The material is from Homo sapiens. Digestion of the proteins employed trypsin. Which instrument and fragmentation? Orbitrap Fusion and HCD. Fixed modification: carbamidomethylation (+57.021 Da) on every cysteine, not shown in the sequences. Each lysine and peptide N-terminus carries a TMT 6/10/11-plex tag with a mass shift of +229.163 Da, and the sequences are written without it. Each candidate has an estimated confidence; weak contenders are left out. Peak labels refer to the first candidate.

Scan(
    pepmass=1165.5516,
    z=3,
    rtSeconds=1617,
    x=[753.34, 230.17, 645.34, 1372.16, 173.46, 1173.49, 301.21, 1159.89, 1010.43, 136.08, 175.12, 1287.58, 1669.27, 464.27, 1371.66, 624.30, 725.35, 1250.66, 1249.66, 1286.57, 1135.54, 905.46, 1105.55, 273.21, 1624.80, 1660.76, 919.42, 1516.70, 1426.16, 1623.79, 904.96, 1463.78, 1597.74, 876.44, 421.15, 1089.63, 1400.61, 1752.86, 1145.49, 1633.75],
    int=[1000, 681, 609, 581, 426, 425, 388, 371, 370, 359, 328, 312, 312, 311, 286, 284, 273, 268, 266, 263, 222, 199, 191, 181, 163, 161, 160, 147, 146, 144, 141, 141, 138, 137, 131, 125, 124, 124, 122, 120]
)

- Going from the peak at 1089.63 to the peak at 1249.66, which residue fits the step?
  The residue mass of cysteine (C) with carbamidomethylation is 160.03, which matches the gap of 160.03.

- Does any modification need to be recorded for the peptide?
  Yes. Modification list: deamidation on N15.

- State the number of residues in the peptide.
  24 residues.

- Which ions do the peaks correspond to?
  [(175.12, "y1 +R"), (645.34, "y5"), (1089.63, "y7 +SK"), (1249.66, "y8 +C"), (1623.79, "y11 +CN(+0.98)V"), (1371.66, "y20++"), (301.21, "b1 +A"), (464.27, "b2 +Y"), (624.30, "b3 +C"), (753.34, "b4 +E"), (1010.43, "b6 +PC"), (1173.49, "b7 +Y"), (1286.57, "b8 +I"), (1400.61, "b9 +N"), (1660.76, "b23++"), (273.21, "a1"), (725.35, "a4"), (1145.49, "a7"), (421.15, "int. PCY"), (136.08, "immonium Y"), (230.17, "whole tag"), (1250.66, "y8 iso1"), (1287.58, "b8 iso1"), (1372.16, "y20++ iso1"), (1624.80, "y11 iso1")]

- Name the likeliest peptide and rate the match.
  {"AYCEPCYINTLEQCN(+0.98)VCSKPIMER": "90%"}

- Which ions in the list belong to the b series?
  b1, b2, b3, b4, b6, b7, b8, b9 and b23.

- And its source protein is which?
  Lipoma-preferred partner (LPP, Q93052), residues 463 to 486.

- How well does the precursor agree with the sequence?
  The m/z calculates to 1165.5478, so the error is +3.3 ppm.

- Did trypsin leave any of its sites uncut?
  No site was missed.